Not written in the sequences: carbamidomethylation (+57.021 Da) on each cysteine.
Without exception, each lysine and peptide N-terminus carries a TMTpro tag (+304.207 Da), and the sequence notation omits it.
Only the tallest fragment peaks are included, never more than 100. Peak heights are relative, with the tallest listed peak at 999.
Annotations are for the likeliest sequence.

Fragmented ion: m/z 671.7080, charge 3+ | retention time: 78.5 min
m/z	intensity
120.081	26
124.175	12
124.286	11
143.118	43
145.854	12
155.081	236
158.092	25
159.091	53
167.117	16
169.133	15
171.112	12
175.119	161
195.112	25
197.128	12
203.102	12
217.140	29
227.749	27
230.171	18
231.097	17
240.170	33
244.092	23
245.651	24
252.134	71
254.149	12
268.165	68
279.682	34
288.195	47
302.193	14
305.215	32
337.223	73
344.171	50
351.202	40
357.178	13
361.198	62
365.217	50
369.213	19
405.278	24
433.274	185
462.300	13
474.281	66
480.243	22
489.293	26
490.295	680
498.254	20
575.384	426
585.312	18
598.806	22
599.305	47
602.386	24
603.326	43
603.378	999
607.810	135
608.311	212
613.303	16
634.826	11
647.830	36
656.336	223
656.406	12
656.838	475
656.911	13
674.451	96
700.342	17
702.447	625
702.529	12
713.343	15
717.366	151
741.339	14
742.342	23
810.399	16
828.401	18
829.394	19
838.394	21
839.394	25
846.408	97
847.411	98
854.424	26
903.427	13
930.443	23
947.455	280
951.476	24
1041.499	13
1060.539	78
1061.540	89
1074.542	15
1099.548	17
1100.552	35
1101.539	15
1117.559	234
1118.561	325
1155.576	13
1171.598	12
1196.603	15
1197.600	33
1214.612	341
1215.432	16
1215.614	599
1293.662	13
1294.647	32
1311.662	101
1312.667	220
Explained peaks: int. GI-CO = 143.118, int. PG = 155.081, y(1)-NH3 = 158.092, imm(W) = 159.091, int. PP-CO = 167.117, int. VP-CO = 169.133, int. GI = 171.112, y(1) = 175.119, int. PP = 195.112, int. VP = 197.128, int. TE-CO = 203.102, int. TE = 231.097, int. EN = 244.092, int. PPG = 252.134, int. PGL = 268.165, cleaved tag = 305.215, y(2)-NH3 = 344.171, int. VPPG = 351.202, int. NEL = 357.178, y(2) = 361.198, int. PPGL = 365.217, int. PGLT = 369.213, a(1) = 405.278, b(1) = 433.274, a(2) = 462.300, y(3) = 474.281, b(2) = 490.295, int. PGLTE = 498.254, a(3) = 575.384, y(4)-H2O = 585.312, y(10)-H2O++ = 598.806, y(4) = 603.326, b(3) = 603.378, y(10)++ = 607.810, y(11)++ = 656.336, a(4) = 674.451, y(5)-NH3 = 700.342, b(4) = 702.447, y(5) = 717.366, y(6)-H2O = 828.401, y(6) = 846.408, y(6) iso1 = 847.411, y(7) = 947.455, y(8) = 1060.539, y(8) iso1 = 1061.540, y(9)-H2O = 1099.548, y(9) = 1117.559, y(9) iso1 = 1118.561, y(10)-H2O = 1196.603, y(10) = 1214.612, y(11)-H2O = 1293.662, y(11)-NH3 = 1294.647, y(11) = 1311.662
Sequence: QGIVPPGLTENELWR
Match confidence: 0.99
Mods: only the fixed ones
Mass error: +0.3 ppm
Explained intensity: 73%
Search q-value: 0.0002
Protein's organism: Homo sapiens
Stretches of unproven order: none

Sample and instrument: Species sampled: Homo sapiens. Recorded for this sample: material: cells. Enzymatic digestion was performed using trypsin. Precursor fragmentation: HCD.